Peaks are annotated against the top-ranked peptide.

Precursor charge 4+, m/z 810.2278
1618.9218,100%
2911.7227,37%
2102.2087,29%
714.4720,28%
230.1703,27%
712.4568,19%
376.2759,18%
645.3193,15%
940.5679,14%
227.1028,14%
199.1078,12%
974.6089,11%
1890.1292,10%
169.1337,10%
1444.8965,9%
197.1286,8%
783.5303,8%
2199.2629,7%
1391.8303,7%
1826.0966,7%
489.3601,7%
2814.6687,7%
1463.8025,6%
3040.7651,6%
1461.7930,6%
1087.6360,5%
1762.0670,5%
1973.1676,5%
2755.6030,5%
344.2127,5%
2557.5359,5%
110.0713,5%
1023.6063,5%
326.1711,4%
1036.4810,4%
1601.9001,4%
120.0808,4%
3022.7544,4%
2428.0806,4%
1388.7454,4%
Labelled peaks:
y1 +K(tmt): 376.2759
y2 +I: 489.3601
y5 +PGA: 714.4720
y7 +PE: 940.5679
y8 +F: 1087.6360
y9 +K(tmt): 1444.8965
y12 +GFI: 1762.0670
y13 +Q: 1890.1292
y15 +PD: 2102.2087
b2 +VP: 197.1286
b3 +E: 326.1711
a2: 169.1337
int PGSIK(tmt): 712.4568
imm. F: 120.0808
tag ion: 230.1703
Putative IDs:
#1 VPEPGSIK(tmt)VPDQGFIK(tmt)FPEPGAIK(tmt): probable, 90%
Formula: C144[13C]12H248N31[15N]3O39 | Calculated monoisotopic mass: 3236.8782 Da | Precursor mass error: +1.2 ppm | Bonds covered: 11 of 23 | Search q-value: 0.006 | Species: Homo sapiens | Measured neutral mass: 3236.882 Da

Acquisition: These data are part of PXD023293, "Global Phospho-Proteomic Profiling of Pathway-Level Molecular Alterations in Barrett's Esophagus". Taxon: Homo sapiens. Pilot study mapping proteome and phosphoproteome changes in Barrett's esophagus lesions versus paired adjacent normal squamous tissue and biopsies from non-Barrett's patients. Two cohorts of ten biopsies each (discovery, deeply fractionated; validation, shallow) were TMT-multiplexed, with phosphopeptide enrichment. Recorded for this sample: material: esophageal biopsy; multiplexed: Barrett's esophagus, paired adjacent normal and non-Barrett's control biopsies. The digestion used trypsin. Data were collected on Q Exactive HF-X. Fragment m/z values are singly charged equivalents where a charge could be assigned, and as recorded otherwise.